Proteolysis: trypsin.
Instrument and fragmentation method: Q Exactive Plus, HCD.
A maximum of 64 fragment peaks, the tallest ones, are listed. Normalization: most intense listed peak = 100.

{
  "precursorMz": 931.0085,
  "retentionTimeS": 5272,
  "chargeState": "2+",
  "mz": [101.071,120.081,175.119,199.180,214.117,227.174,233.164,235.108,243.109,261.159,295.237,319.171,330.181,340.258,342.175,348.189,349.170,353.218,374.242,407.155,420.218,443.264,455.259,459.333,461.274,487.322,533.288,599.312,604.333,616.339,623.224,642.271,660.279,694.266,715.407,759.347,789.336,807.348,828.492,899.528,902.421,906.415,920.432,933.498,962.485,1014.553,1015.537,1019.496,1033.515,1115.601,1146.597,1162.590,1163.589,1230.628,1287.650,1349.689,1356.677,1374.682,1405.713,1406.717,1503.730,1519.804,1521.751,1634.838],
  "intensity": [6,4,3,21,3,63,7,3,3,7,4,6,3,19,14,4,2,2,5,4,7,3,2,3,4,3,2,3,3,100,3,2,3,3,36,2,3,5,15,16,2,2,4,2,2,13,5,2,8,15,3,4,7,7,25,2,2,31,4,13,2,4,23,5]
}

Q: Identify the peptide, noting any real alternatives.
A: ILIFSGDTDAIVPVTGSR
Certainty: 0.99

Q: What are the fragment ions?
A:
y6 616.339
b2 227.174
y7 715.407
y14 1374.682
y13 1287.650
y15 1521.751
a2 199.180
b3 340.258
y9 899.528
y8 828.492
y11 1115.601
y10 1014.553
b10 1033.515
y12 1230.628
y4 420.218
internal IF 261.159
internal IF-CO 233.164
y3 319.171
y16 1634.838
internal LIF 374.242
imm(F) 120.081
internal FSGD 407.155
internal LIFS 461.274
internal IFS 348.189
y6-NH3 599.312
internal IFS-H2O 330.181
y1 175.119
a4 459.333
b4 487.322
b11 1146.597
internal FS 235.108
y14-H2O 1356.677
b9 962.485
y15-H2O 1503.730
Apparently also in the isolation window: VNQIGSVTESIQAALDSK/2 at m/z 930.49, with b2 214.117, b3 342.175, y3 349.170, b4 455.259, y5 533.288, y11 1162.590, y14 1405.713